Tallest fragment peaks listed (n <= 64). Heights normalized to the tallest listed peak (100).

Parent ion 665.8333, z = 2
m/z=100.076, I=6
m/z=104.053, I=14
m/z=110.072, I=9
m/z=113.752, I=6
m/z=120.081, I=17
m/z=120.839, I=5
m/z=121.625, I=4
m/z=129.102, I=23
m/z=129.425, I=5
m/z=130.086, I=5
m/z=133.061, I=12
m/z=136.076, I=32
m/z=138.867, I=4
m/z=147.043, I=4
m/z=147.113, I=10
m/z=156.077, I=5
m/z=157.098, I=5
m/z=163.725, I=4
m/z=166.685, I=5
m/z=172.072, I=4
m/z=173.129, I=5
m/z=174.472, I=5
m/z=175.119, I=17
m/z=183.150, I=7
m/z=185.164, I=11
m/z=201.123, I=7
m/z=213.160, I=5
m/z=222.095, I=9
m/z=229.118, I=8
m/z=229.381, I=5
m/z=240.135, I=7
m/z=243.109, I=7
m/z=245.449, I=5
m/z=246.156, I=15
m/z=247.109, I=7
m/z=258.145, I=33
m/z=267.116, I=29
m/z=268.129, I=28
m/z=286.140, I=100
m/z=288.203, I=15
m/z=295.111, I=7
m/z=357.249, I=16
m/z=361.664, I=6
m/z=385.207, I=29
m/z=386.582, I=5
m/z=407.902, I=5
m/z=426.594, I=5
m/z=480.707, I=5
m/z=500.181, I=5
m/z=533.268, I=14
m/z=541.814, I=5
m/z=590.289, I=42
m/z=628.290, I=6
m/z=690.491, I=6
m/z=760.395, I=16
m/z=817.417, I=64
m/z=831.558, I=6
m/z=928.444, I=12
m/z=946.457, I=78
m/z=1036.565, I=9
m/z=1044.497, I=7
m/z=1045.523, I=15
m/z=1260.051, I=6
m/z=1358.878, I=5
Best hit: [Formyl]-GSLVEGGIGGTEAR
Est. probability: 0.75
Other candidates: GS[Formyl]LVEGGIGGTEAR (confidence 0.10); something unlisted (confidence 0.15)
Precursor neutral mass: 1329.652 Da
Fragment annotation (best match): internal-SL-28 173.129; y1 175.119; internal-LV-28 185.164; internal-SL 201.123; internal-LV 213.160; internal-VE 229.118; y2 246.156; a3 258.145; b3-18 268.129; b3 286.140; b4 385.207; y5 533.268; y6 590.289; b7 628.290; y8 760.395; y9 817.417; y10-18 928.444; y10 946.457; y11 1045.523

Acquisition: Organisms in this study: Homo sapiens and Mycobacterium tuberculosis H37Rv. The sample: material: exhaled breath condensate; extract: total protein, trypsin digest. Protein cleavage by trypsin. MS instrument: Q Exactive HF-X.